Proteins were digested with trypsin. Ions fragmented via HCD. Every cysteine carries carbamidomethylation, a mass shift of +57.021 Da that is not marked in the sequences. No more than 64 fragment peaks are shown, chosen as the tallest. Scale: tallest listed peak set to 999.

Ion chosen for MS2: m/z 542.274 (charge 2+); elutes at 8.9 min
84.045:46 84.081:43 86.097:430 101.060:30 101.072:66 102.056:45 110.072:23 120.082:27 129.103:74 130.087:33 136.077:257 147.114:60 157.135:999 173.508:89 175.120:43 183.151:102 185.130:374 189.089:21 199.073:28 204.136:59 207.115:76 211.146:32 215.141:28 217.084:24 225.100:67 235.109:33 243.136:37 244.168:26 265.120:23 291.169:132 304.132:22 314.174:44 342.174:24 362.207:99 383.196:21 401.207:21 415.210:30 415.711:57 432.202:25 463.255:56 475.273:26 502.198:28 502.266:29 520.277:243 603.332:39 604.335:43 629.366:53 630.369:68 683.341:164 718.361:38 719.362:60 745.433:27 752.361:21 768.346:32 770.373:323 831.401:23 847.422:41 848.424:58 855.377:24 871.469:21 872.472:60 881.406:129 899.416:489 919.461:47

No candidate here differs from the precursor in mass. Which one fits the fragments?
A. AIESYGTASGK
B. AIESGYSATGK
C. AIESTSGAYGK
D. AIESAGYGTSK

Best fit: A
Counting the matched b and y ions gives 13 for A, 10 for B, 9 for C and 8 for D.

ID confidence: near certain
Matched peaks:
m/z 147.114: y(1)
m/z 204.136: y(2)
m/z 291.169: y(3)
m/z 362.207: y(4)
m/z 463.255: y(5)
m/z 520.277: y(6)
m/z 683.341: y(7)
m/z 342.174: y(7)^2
m/z 770.373: y(8)
m/z 899.416: y(9)
m/z 185.130: b(2)
m/z 314.174: b(3)
m/z 401.207: b(4)
m/z 129.103: y(1)-18
m/z 130.087: y(1)-17
m/z 502.266: y(6)-18
m/z 752.361: y(8)-18
m/z 881.406: y(9)-18
m/z 383.196: b(4)-18
m/z 157.135: a(2)
m/z 189.089: int ES-28
m/z 199.073: int ES-18
m/z 215.141: int IE-28
m/z 217.084: int ES
m/z 243.136: int IE
m/z 84.045: imm E-18
m/z 84.081: imm K-17
m/z 86.097: imm L/I
m/z 102.056: imm E
m/z 136.077: imm Y